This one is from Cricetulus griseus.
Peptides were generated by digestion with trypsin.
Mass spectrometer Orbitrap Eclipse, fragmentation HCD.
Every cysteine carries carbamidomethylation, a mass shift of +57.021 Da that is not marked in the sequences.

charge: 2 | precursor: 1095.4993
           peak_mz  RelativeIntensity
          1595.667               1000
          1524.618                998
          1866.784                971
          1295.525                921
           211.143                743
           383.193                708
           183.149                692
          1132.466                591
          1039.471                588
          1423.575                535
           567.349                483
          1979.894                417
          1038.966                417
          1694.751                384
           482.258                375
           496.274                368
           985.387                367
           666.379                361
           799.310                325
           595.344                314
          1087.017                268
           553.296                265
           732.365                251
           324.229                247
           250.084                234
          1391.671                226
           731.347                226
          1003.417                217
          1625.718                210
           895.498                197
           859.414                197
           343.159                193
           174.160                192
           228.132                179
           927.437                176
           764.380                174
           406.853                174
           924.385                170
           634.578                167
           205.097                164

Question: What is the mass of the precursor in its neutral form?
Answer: 2188.984 Da, from (m/z − 1.00728) × 2.

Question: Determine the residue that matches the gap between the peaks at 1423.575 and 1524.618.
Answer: Difference 101.043, in line with threonine (T) (residue mass 101.048).

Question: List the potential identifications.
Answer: LPIGDVATQYFADRDMFCA - 99%

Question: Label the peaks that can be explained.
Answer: y13 at 1595.67, y12 at 1524.62, y16 at 1866.78, y10 at 1295.53, b2 at 211.14, int. PIGD at 383.19, a2 at 183.15, y9 at 1132.47, y18^2+ iso1 at 1039.47, y11 at 1423.58, a6 at 567.35, y17 at 1979.89, y18^2+ at 1038.97, y14 at 1694.75, int. PIGDV at 482.26, b5 at 496.27, y8 at 985.39, b7 at 666.38, y6 at 799.31, b6 at 595.34, int. PIGDVA at 553.30, b3 at 324.23, y2 at 250.08, b13 at 1391.67, b9 at 895.50, int. GDVA at 343.16

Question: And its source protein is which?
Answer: T-complex protein 1 subunit eta (Cct7, A0A8C2LPX1), residues 293 to 311; it is shared, with other genes numbering 1.